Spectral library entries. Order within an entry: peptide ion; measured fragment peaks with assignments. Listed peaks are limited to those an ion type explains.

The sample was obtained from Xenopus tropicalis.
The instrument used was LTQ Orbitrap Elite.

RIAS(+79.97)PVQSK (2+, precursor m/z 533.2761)
84.045 16 immonium Q-NH3
84.081 51 immonium K-NH3
86.097 5 immonium L/I
101.071 24 immonium Q
101.107 3 immonium K
112.087 12 immonium R-NH3
129.102 63 y1-H2O+
129.112 3 a1+
130.086 22 y1-NH3+
147.112 33 y1+
198.087 5 int. QS-H2O
216.097 6 int. QS
216.134 15 y2-H2O+
234.144 52 y2+
242.198 3 a2+
254.155 8 b5-H3PO4++
270.192 7 b2+
313.235 5 a3+
325.187 6 int. PVQ
341.229 13 b3+
344.192 18 y3-H2O+
345.174 27 y3-NH3+
362.203 18 y3+
410.250 77 b4-H3PO4+
484.287 100 p-H3PO4++
507.302 5 b5-H3PO4+
524.763 2 p-NH3++
558.323 24 y5+
606.370 32 b6-H3PO4+
676.349 12 a6+
698.379 5 y7-H3PO4+
704.347 18 b6+
734.429 33 b7-H3PO4+
821.463 9 b8-H3PO4+
Match probability: 0.99

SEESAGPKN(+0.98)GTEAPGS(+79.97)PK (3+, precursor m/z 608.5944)
129.102 16 y1-H2O+
155.081 7 int. GP
189.086 100 a2+
199.071 12 b2-H2O+
217.081 85 b2+
226.154 28 y2-H2O+
244.165 38 y2+
283.122 22 y5++
283.173 8 int. GPK
313.185 15 y3-H3PO4+
322.078 7 int. PGS(+79.97)
328.112 9 b3-H2O+
346.124 14 b3+
370.208 11 y4-H3PO4+
398.202 8 int. GPKN(+0.98)
415.145 5 b4-H2O+
467.260 59 y5-H3PO4+
468.186 7 y4+
538.302 13 y6-H3PO4+
565.236 55 y5+
583.296 7 y12-H3PO4++
611.804 17 y13-H3PO4++
628.293 5 int. PKN(+0.98)GTE
632.283 5 y12++
636.274 17 y6+
647.323 14 y14-H3PO4++
660.791 8 y13++
690.839 26 y15-H3PO4++
696.310 7 y14++
739.829 11 y15++
747.302 6 y7-H2O+
755.358 37 y16-H3PO4++
795.346 8 y16-H2O++
804.351 12 y16++
825.400 11 y9-H3PO4+
923.381 7 y9+
1038.413 7 y10+
1068.523 4 y11-H3PO4+
1188.497 4 b12+
Match probability: 0.99